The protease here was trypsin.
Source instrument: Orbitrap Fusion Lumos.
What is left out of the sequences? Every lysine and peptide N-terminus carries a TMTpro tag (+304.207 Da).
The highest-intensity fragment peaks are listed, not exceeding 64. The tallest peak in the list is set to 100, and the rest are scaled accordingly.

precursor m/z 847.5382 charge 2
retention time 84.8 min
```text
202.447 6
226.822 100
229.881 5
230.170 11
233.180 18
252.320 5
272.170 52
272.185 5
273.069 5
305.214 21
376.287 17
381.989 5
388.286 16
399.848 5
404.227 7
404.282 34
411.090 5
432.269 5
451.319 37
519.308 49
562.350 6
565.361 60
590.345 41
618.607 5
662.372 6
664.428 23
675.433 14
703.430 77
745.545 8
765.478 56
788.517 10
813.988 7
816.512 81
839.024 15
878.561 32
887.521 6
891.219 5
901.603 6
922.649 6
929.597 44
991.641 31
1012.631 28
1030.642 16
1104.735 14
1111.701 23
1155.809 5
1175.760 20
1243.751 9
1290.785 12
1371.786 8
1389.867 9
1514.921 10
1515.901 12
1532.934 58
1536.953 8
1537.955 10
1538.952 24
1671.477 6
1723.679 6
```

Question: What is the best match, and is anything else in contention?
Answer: VDALLLTVNK
Posterior probability: 99%

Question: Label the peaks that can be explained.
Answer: {"816.512": "b5", "703.430": "b4", "565.361": "y2", "765.478": "y4", "519.308": "b2", "929.597": "b6", "590.345": "b3", "451.319": "y1", "404.282": "b1", "878.561": "y5", "991.641": "y6", "1012.631": "b7-H2O", "664.428": "y3", "1111.701": "b8-H2O", "305.214": "tag ion", "1175.760": "y8", "376.287": "a1", "1030.642": "b7", "839.024": "p-NH3++", "1104.735": "y7", "675.433": "a4", "1290.785": "y9", "788.517": "a5", "1243.751": "b9", "562.350": "a3", "901.603": "a6"}

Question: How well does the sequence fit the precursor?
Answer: The m/z calculates to 847.5390, so the error is -1.0 ppm.

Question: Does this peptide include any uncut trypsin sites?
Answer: No missed cleavages.